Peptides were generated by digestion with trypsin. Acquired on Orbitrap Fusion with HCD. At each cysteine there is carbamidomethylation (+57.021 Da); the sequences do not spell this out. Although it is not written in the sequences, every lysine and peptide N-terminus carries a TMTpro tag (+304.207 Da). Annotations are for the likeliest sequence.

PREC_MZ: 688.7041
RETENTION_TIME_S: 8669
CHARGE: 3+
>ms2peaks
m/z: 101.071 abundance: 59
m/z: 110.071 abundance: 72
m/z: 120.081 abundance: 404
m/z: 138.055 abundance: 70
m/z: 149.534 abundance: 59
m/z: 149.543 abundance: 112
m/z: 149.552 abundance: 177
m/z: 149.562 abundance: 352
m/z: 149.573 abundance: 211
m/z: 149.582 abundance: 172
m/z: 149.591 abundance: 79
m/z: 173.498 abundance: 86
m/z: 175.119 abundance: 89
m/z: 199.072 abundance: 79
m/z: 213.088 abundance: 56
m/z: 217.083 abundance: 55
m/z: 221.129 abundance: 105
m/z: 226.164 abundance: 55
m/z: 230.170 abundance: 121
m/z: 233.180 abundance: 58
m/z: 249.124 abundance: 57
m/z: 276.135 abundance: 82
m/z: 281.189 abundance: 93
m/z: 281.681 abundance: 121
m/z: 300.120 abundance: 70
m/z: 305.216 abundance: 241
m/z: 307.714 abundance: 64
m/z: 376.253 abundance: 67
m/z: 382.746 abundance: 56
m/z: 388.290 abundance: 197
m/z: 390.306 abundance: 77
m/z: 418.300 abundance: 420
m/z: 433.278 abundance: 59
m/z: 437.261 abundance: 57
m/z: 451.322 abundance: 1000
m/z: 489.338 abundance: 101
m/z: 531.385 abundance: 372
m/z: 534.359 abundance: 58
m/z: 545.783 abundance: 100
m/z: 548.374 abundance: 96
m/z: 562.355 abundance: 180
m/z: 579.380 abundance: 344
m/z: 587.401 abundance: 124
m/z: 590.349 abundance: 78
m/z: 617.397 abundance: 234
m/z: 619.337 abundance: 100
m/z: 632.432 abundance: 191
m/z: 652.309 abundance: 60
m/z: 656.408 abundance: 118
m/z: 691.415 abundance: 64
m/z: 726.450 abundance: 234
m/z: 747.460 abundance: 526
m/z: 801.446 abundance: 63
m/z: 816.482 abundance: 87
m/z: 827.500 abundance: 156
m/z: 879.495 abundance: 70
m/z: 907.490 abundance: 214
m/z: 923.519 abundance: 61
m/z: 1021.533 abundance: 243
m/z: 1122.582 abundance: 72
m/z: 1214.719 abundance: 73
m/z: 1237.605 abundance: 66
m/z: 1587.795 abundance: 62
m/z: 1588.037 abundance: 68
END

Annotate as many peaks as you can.
- 451.32: y1
- 226.16: y1++
- 579.38: y2
- 726.45: y3
- 827.50: y4
- 418.30: b1
- 531.39: b2
- 632.43: b3
- 747.46: b4
- 907.49: b5
- 1021.53: b6
- 1237.61: b8
- 562.36: y2-NH3
- 281.68: y2-NH3++
- 390.31: a1
- 879.50: a5
- 199.07: TD-H2O internal
- 217.08: TD internal
- 221.13: TF-CO internal
- 249.12: TF internal
- 276.14: FQ internal
- 101.07: Q immonium
- 120.08: F immonium
- 305.22: whole tag

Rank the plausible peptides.
LLTDCNSETFQK (99%)

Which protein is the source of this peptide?
Vacuolar protein sorting-associated protein 53 homolog (Vps53, Q8CCB4), residues 760 to 771.

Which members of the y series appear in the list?
y1, y2, y3 and y4.

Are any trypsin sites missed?
No missed cleavages.